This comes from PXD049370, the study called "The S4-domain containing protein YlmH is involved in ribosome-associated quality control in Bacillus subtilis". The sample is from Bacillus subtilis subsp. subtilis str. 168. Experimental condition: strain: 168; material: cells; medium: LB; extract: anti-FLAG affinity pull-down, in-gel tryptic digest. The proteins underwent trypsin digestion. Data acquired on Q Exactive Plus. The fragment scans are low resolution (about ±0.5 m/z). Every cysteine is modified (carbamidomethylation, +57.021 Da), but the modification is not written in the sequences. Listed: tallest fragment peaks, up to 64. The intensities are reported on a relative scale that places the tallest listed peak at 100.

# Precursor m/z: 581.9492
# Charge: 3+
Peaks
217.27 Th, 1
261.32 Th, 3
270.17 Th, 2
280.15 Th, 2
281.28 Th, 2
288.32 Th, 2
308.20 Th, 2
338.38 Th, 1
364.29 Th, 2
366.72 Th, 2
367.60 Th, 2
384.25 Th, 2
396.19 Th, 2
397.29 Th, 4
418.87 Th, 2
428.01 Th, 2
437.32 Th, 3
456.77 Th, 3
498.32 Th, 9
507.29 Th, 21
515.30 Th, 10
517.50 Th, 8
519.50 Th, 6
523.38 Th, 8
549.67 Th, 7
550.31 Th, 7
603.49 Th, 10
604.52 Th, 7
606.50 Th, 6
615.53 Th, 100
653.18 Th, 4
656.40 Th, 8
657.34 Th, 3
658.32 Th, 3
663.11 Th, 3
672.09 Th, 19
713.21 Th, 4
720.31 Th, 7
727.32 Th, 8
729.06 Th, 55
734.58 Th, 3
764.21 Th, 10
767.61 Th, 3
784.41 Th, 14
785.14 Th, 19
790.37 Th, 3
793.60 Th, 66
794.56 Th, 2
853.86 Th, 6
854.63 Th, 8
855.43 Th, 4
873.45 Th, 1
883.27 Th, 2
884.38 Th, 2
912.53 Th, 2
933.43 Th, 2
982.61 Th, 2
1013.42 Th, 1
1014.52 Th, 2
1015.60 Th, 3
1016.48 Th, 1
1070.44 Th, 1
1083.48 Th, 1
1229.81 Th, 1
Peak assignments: 397.29 (y3 +HIK), 656.40 (y5 +MQ), 727.32 (y6 +A), 364.29 (y6^2), 912.53 (y8 +GQ), 456.77 (y8^2), 615.53 (y11^2 +TDT), 672.09 (y12^2 +L), 729.06 (y13^2 +N), 793.60 (y14^2 +E), 515.30 (b5), 784.41 (y14-H2O^2), 270.17 (b3-H2O), 498.32 (b5-NH3 or y9-H2O^2), 507.29 (y9^2 or y4-H2O), 657.34 (y5 isotope)
Top hit: GTENLTDTGQAMQHIK [99%]
Mods: none
Elemental formula: C71H118N22O27S
Mass error: +0.0 ppm
Matched intensity: 64%
Bonds covered: 8 of 15
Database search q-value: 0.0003
Taxon: Bacillus subtilis